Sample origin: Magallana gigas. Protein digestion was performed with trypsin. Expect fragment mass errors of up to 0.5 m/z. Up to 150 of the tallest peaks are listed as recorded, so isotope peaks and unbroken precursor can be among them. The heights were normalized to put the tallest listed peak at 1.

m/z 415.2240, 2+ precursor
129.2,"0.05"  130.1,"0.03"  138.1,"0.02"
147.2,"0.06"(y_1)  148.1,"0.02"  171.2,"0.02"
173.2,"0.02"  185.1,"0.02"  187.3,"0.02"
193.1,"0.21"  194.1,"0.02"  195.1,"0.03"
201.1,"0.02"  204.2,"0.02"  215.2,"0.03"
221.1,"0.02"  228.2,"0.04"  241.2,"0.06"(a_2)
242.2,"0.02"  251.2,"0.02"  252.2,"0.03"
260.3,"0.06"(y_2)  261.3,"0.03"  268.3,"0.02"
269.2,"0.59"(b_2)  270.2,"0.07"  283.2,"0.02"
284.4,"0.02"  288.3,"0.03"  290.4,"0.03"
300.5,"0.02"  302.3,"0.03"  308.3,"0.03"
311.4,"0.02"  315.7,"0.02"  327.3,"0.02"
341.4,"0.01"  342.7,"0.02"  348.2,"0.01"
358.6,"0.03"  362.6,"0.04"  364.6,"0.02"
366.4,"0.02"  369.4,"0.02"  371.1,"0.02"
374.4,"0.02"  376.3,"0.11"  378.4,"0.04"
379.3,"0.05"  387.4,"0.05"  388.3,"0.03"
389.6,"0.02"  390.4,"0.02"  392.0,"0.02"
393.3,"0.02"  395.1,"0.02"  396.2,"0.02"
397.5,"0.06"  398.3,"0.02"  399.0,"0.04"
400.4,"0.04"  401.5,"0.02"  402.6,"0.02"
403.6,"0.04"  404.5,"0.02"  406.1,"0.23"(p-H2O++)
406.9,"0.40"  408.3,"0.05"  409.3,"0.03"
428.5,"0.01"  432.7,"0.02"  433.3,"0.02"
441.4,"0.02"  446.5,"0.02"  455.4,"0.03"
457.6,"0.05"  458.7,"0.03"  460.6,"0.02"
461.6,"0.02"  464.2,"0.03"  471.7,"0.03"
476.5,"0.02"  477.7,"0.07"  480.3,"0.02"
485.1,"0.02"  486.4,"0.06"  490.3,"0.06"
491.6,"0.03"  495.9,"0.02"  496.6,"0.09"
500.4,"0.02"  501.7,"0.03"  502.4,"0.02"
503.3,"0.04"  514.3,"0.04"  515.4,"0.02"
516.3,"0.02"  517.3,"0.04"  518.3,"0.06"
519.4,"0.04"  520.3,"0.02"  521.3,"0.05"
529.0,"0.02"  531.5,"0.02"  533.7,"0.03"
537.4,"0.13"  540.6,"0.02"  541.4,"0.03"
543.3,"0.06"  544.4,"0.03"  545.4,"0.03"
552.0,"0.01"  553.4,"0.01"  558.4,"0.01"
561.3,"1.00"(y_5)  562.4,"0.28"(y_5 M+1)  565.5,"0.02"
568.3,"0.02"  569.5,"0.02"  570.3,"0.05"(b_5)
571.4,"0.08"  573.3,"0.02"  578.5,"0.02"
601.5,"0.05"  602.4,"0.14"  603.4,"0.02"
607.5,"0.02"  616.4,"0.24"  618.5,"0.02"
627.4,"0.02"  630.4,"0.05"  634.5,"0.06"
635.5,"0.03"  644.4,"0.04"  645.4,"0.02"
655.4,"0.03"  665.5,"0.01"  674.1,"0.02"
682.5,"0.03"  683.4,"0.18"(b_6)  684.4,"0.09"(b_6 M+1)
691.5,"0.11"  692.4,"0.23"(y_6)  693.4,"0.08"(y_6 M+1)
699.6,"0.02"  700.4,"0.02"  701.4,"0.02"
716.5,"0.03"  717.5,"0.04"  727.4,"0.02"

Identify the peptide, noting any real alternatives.
HMPGFLK - high

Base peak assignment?
The signal at m/z 561.3 corresponds to y_5, namely the last 5 residues (PGFLK), charge 1+.

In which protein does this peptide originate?
Inorganic pyrophosphatase (A0A8W8LLH0), residues 628 to 634 (shared; other genes: 2).

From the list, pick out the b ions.
b2, b5 and b6.

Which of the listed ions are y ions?
y1, y2, y5 and y6.